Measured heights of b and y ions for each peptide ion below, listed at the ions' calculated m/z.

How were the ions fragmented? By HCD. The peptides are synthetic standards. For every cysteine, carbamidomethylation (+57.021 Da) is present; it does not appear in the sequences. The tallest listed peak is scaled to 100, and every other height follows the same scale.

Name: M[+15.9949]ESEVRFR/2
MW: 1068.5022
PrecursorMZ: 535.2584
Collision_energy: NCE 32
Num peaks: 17
175.119 32 y1
277.085 15 b2
289.182 39 y4(2+)
322.187 15 y2
353.703 3 y5(2+)
364.117 4 b3
397.219 100 y6(2+)
461.741 16 y7(2+)
478.288 4 y3
493.160 5 b4
577.357 12 y4
592.228 1 b5
706.399 3 y5
748.329 6 b6
793.432 15 y6
895.398 5 b7
922.474 2 y7

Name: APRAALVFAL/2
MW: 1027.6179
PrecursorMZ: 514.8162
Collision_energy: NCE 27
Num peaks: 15
132.102 19 y1
203.139 42 y2
290.682 1 b6(2+)
325.198 1 b3
340.216 10 b7(2+)
350.207 10 y3
396.235 1 b4
413.750 32 b8(2+)
449.269 10 b9(2+)
449.276 10 y4
467.272 2 b5
580.357 15 b6
679.425 100 b7
826.493 94 b8
897.531 35 b9

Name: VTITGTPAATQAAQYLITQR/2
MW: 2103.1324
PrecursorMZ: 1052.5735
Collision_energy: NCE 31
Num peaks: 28
175.119 9 y1
201.123 11 b2
303.178 6 y2
314.207 2 b3
404.225 36 y3
415.255 6 b4
472.277 2 b5
517.309 19 y4
573.324 4 b6
630.393 13 y5
741.414 1 b8
766.415 17 y14(2+)
793.457 16 y6
812.451 1 b9
816.939 1 y15(2+)
921.515 13 y7
992.552 22 y8
1063.589 24 y9
1112.595 1 b12
1191.648 18 y10
1292.696 30 y11
1363.733 19 y12
1434.770 8 y13
1531.823 100 y14
1632.870 4 y15
1689.892 10 y16
1790.940 4 y17
1904.024 1 y18

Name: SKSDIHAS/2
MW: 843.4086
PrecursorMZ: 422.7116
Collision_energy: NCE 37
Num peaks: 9
106.050 15 y1
177.087 18 y2
216.134 33 b2
314.146 100 y3
418.193 7 b4
427.230 19 y4
531.277 15 b5
542.257 7 y5
629.289 16 y6

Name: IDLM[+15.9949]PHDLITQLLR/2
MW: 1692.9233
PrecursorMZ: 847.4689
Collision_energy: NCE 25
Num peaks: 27
175.119 13 y1
229.118 4 b2
288.203 5 y2
342.202 38 b3
401.287 5 y3
489.238 52 b4
529.346 4 y4
554.827 12 y9(2+)
603.354 56 y10(2+)
630.393 16 y5
676.871 21 y11(2+)
723.349 7 b6
733.413 78 y12(2+)
743.477 10 y6
790.927 12 y13(2+)
838.376 8 b7
856.561 17 y7
951.460 6 b8
971.588 16 y8
1064.544 6 b9
1108.647 7 y9
1165.592 2 b10
1205.700 100 y10
1293.651 1 b11
1352.735 1 y11
1406.735 2 b12
1519.819 3 b13

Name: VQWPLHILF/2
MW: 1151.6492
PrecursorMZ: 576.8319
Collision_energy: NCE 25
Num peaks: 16
166.086 13 y1
228.134 74 b2
279.170 6 y2
381.208 3 b6(2+)
414.214 11 b3
437.750 8 b7(2+)
463.268 7 y7(2+)
494.292 7 b8(2+)
527.298 7 y8(2+)
529.313 4 y4
642.397 2 y5
739.450 35 y6
761.409 4 b6
874.493 7 b7
925.529 100 y7
987.577 6 b8

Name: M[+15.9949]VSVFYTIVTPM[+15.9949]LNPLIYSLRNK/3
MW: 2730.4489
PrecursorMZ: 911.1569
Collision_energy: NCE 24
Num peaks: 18
247.111 84 b2
261.156 17 y2
334.143 34 b3
433.212 23 b4
580.280 27 b5
780.436 17 y6
787.940 69 y13(2+)
838.464 94 y14(2+)
887.998 72 y15(2+)
944.540 39 y16(2+)
995.064 67 y17(2+)
1076.595 77 y18(2+)
1103.657 15 y9
1150.130 100 y19(2+)
1157.591 21 b10
1199.664 24 y20(2+)
1243.180 66 y21(2+)
1574.872 13 y13

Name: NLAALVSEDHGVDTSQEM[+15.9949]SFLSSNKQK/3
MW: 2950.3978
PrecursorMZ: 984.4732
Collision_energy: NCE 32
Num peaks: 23
147.113 4 y1
228.134 100 b2
275.171 6 y2
299.171 80 b3
370.208 56 b4
403.266 8 y3
476.267 4 y8(2+)
483.293 18 b5
517.309 11 y4
582.361 7 b6
604.341 17 y5
691.373 36 y6
804.457 23 y7
1019.979 11 y18(2+)
1038.558 17 y9
1185.529 27 y21(2+)
1235.064 10 y22(2+)
1291.606 10 y23(2+)
1314.636 8 y11
1321.638 6 b13
1327.124 9 y24(2+)
1362.643 9 y25(2+)
1745.801 4 y15

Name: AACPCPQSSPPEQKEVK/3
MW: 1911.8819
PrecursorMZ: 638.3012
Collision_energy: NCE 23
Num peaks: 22
143.081 4 b2
147.113 1 y1
246.181 1 y2
303.112 27 b3
477.766 4 y8(2+)
521.282 1 y9(2+)
560.196 1 b5
564.798 1 y10(2+)
677.354 7 y12(2+)
757.369 2 y13(2+)
785.307 1 b7
805.896 100 y14(2+)
834.361 1 b15(2+)
857.473 1 y7
883.895 1 b16(2+)
885.911 13 y15(2+)
921.430 1 y16(2+)
954.525 2 y8
959.371 1 b9
1041.557 1 y9
1128.589 1 y10
1353.701 1 y12

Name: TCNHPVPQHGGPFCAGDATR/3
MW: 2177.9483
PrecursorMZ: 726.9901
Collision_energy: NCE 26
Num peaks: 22
175.119 5 y1
347.204 20 y3
497.724 15 y9(2+)
513.187 22 b4
519.252 9 y5
536.243 19 b9(2+)
554.746 7 y11(2+)
564.754 30 b10(2+)
593.265 27 b11(2+)
623.275 48 y12(2+)
709.309 42 b6
715.325 17 b13(2+)
735.831 100 y14(2+)
750.320 8 y7
833.891 91 y16(2+)
916.883 21 b17(2+)
934.420 22 b8
959.442 10 y18(2+)
994.441 21 y9
1051.463 25 y10
1071.479 8 b9
1108.484 44 y11

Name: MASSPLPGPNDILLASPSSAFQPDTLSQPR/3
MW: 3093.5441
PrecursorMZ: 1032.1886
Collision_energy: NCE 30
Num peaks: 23
175.119 4 y1
203.085 3 b2
272.172 24 y2
377.149 4 b4
400.230 14 y3
457.241 3 y8(2+)
474.202 3 b5
487.262 11 y4
587.286 14 b6
600.346 5 y5
701.394 23 y6
717.355 9 y13(2+)
765.881 11 y14(2+)
816.421 5 y7
913.474 100 y8
1041.532 18 y9
1180.567 11 b12
1188.601 35 y10
1259.638 9 y11
1293.651 9 b13
1346.670 3 y12
1406.735 8 b14
1530.755 18 y14